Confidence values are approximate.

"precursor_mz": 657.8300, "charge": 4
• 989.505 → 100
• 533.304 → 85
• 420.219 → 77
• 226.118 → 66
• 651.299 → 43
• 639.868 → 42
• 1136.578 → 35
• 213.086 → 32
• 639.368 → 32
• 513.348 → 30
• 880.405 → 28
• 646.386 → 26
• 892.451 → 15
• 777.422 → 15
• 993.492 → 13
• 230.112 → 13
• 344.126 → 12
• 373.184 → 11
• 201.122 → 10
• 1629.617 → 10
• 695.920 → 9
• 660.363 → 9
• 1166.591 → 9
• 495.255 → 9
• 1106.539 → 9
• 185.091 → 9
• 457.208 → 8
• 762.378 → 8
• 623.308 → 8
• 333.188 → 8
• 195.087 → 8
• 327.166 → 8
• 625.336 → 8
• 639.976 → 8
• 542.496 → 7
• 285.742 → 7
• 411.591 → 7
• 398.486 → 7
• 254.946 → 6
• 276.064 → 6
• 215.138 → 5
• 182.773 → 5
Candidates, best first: {"GHNGWVTQIATTPQFPDMILSASR isolated at M+1": "80%", "GHNGWVTQIATTPQ[+0.9840]FPDMILSASR": "10%"}
The extra dalton could be deamidation or an isotope peak.
Protein: Small ribosomal subunit protein RACK1 (RACK1, P63244)
Location: 13-36
Species: Homo sapiens
Identified fragments, taking the likeliest candidate: 185.091 internal PD-CO; 195.087 b2; 201.122 internal VT; 213.086 internal PD; 226.118 internal PQ; 230.112 internal TQ; 327.166 internal TPQ; 333.188 y3; 344.126 internal PDM; 373.184 internal PQF; 420.219 y4; 457.208 internal PDMI; 495.255 y9++; 533.304 y5; 623.308 a6; 646.386 y6; 651.299 b6; 777.422 y7; 880.405 b8; 892.451 y8; 989.505 y9; 993.492 b9; 1136.578 y10

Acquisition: Species: Homo sapiens. Sample details: material: cultured cells; fraction: HILIC fraction 14. Protease for the digest: trypsin. The method of fragmentation was HCD.